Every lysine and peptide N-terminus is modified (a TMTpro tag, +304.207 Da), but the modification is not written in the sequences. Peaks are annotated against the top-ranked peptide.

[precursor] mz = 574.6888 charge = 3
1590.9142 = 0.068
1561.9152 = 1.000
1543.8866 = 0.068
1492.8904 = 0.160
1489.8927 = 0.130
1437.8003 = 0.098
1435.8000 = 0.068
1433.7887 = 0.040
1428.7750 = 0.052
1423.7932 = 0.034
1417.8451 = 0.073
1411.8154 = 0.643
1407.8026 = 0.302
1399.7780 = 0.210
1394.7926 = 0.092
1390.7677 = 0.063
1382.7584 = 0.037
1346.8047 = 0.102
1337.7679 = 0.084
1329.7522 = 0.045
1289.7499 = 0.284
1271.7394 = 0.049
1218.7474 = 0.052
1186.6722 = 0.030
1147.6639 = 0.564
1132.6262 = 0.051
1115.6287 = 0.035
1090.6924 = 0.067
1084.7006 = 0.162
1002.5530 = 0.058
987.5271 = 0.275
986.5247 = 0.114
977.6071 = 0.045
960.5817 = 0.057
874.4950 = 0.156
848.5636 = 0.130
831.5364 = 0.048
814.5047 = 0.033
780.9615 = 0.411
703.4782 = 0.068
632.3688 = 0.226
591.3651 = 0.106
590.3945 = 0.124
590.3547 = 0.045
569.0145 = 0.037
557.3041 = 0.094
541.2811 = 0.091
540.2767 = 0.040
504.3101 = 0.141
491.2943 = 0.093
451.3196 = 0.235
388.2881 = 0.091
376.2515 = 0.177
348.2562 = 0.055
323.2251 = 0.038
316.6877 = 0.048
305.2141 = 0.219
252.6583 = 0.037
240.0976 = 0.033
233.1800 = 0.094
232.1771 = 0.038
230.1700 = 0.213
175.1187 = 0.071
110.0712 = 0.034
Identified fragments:
  451.3196 y1 +K
  848.5636 y4 +QIR
  977.6071 y5 +E
  1090.6924 y6 +L
  1218.7474 y7 +Q
  1346.8047 y8 +Q
  376.2515 b1 +A
  504.3101 b2 +Q
  632.3688 b3 +Q
  874.4950 b5 +LE
  1002.5530 b6 +Q
  1115.6287 b7 +I
  1271.7394 b8 +R
  590.3945 y2-NH3
  703.4782 y3-NH3
  831.5364 y4-NH3
  960.5817 y5-NH3
  348.2562 a1
  569.0145 prec-NH3^3
  305.2141 cleaved tag
ID: AQQLEQIRK, 99%
Formula: C63[13C]14H134N18[15N]4O21
Theoretical neutral mass: 1721.0445 Da
Precursor error: +0.0 ppm
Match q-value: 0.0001
Protein: Inositol-3-phosphate synthase 1 (Isyna1, Q9JHU9)
Protein positions: 201-209
Neutral mass: 1721.045 Da

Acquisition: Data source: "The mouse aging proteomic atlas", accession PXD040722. The sample derives from Mus musculus. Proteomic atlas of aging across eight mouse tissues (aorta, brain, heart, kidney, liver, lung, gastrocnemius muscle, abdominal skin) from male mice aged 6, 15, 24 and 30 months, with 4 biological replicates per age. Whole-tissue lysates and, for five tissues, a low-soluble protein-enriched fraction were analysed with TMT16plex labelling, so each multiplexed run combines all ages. Conditions of this sample: strain: C57BL/6J; genotype: wild type; mixed in run: ages 6, 15, 24 and 30 months. The protein sample was treated with trypsin for digestion. Analysis was carried out on Orbitrap Fusion Lumos.